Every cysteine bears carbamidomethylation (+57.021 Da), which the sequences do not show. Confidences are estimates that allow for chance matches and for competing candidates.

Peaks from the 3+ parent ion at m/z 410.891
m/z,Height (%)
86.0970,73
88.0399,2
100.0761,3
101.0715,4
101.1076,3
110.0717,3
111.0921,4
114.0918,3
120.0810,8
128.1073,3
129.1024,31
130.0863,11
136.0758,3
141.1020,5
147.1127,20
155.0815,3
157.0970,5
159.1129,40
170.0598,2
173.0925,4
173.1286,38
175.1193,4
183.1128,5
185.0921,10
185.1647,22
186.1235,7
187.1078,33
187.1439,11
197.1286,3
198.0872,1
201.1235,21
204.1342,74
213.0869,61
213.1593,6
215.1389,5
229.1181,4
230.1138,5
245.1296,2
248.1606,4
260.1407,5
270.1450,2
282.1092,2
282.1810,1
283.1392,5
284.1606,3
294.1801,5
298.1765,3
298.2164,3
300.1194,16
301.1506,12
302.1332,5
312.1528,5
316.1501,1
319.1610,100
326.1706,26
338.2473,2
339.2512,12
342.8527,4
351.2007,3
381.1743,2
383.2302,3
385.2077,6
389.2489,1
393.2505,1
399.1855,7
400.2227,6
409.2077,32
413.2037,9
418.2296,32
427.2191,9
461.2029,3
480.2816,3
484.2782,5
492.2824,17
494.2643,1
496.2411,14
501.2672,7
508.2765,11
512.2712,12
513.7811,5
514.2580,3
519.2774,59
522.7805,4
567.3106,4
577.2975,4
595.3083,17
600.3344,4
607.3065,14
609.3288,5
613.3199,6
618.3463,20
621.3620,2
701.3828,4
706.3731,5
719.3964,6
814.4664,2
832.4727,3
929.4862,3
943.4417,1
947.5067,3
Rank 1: VSPDLTVTVN[Deamidated]GK
Probability: 99%
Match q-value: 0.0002
Source protein: Vitellogenin (NEMVEDRAFT_v1g205229, A7S177)
Location: 1386-1397
Precursor neutral mass: 1229.651 Da
Identified fragments: y3 319.16; y2 204.13; L/I immonium 86.10; int. PD 213.09; y5 519.28; a2 159.11; int. TV-28 173.13; b2 187.11; y4 418.23; y1-18 129.10; int. PDL 326.17; int. TV 201.12; y6 618.35; y1 147.11; b6-18 595.31; int. SPD 300.12; b5 512.27; y3-18 301.15; int. LT-28 187.14; y1-17 130.09; int. SP 185.09; int. SPDL 413.20; int. PDLT 427.22; y2-18 186.12; b4 399.19; y5-18 501.27; b6 613.32; y7 719.40; int. TV-18 183.11; a5 484.28; y3-17 302.13; int. SP-28 157.10; y5^2 260.14; y10-18^2 513.78; int. LT 215.14; y6-18 600.33; int. DL 229.12; y10^2 522.78; y7-18 701.38; b3 284.16; y9 947.51; K immonium 101.11; y8 832.47; int. LT-18 197.13; y9-18 929.49; int. SPD-18 282.11; b4-18 381.17; y8-18 814.47; D immonium 88.04; b5-18 494.26; int. TVN[Deamidated] 316.15

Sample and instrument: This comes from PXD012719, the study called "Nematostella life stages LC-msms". The sample was obtained from Nematostella vectensis. Protease used: trypsin. MS2 spectra: HCD, acquired on Q Exactive.